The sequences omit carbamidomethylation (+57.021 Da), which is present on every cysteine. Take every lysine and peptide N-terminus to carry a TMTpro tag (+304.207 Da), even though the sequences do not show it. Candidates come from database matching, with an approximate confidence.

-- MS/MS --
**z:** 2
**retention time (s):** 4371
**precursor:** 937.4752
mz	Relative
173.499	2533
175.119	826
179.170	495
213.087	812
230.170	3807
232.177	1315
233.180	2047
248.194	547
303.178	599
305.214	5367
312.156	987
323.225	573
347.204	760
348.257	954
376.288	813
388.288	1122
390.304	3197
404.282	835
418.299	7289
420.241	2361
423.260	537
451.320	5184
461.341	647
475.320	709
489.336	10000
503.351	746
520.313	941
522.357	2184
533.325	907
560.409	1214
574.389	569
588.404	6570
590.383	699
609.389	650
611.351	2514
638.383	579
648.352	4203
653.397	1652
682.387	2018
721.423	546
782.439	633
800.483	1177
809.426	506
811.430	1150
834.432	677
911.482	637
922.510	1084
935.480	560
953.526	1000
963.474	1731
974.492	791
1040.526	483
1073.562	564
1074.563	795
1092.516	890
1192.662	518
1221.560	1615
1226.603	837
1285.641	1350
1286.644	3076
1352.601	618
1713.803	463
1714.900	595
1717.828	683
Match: DLDWEEEMAK
Probability correct: 99%
Alternative assignments: none
Calculated mass: 1872.9425 Da | Explained intensity: 30% | Bonds covered: 9 of 9 | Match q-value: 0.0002 | Protein match: Acyl-CoA synthetase short-chain family member 3, mitochondrial (Acss3, A0A0G2K047) | Position in protein: 266-275 | Protein's organism: Rattus norvegicus | Measured neutral mass: 1872.936 Da | Residues the ladder does not order: none
Peak annotations: [(451.320, "y1"), (522.357, "y2"), (653.397, "y3"), (782.439, "y4"), (911.482, "y5"), (1040.526, "y6"), (1226.603, "y7"), (420.241, "b1"), (533.325, "b2"), (648.352, "b3"), (834.432, "b4"), (963.474, "b5"), (1092.516, "b6"), (1221.560, "b7"), (1352.601, "b8"), (935.480, "a5"), (305.214, "cleaved tag")]
Probably mixed in: GLYLSDIPLHDATR, charge 2, m/z 938.02; its peaks: y1 175.119, y3 347.204, b2 475.320, b3 638.383, y7 809.426, y8 922.510, b6 953.526

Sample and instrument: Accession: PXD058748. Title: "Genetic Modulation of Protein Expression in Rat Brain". Source species: Rattus norvegicus. The protease here was trypsin. Instrument: Orbitrap Fusion; fragmentation: HCD.